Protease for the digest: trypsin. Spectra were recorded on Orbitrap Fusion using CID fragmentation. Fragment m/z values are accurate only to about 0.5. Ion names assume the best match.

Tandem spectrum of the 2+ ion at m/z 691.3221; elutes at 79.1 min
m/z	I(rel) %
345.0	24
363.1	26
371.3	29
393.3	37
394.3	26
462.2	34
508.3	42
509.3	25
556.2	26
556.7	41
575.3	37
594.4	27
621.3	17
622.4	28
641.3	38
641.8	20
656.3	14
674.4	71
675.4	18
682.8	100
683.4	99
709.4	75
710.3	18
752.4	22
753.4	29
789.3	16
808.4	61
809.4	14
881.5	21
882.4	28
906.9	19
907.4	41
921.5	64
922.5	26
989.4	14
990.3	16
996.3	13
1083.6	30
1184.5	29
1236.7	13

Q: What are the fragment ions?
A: 393.3 y3; 508.3 y4; 621.3 y5; 752.4 y6; 881.5 y7; 641.3 y11 2+; 989.4 b9

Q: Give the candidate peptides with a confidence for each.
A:
1. TPTSNEMLDFAR - firm, 99%